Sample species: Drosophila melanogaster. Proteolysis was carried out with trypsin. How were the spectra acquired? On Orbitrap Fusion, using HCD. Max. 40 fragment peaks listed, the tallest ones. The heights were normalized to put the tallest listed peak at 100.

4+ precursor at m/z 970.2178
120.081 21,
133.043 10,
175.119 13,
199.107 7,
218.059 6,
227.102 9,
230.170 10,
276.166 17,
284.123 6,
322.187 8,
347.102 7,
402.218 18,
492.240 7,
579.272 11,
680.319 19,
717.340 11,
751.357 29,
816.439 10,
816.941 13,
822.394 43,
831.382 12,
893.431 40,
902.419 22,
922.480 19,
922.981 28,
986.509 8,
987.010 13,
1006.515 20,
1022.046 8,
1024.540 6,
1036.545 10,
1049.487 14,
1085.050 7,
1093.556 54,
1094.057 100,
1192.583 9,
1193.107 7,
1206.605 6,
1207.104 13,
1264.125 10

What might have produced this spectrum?
[+229.1629]-GDWENAFITLVRPDQVDPEGGC[+57.0215]GELAAATSSETR - 0.99

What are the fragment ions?
immonium F at 120.081; immonium C(cam) at 133.043; y1+ at 175.119; int(PE-CO) at 199.107; int(GC[+57.0215]) at 218.059; int(PE) at 227.102; intact tag at 230.170; y2+ at 276.166; int(PEG) at 284.123; int(C[+57.0215]GE) at 347.102; b2+ at 402.218; y4+ at 492.240; y5+ at 579.272; y6+ at 680.319; b4+ at 717.340; y7+ at 751.357; b12++ at 816.439; b12++ iso1 at 816.941; y8+ at 822.394; b5+ at 831.382; y9+ at 893.431; b6+ at 902.419; b14++ at 922.480; b14++ iso1 at 922.981; b15++ at 986.509; b15++ iso1 at 987.010; y10+ at 1006.515; b7+ at 1049.487; b17-NH3++ at 1085.050; b17++ at 1093.556; b17++ iso1 at 1094.057; y12+ at 1192.583; b19++ at 1206.605; b19++ iso1 at 1207.104

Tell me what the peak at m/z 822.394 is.
The ion y8+ gives the peak at m/z 822.394; it corresponds to the last 8 residues (AATSSETR), charge 1+.

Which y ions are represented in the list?
y1, y2, y4, y5, y6, y7, y8, y9, y10 and y12.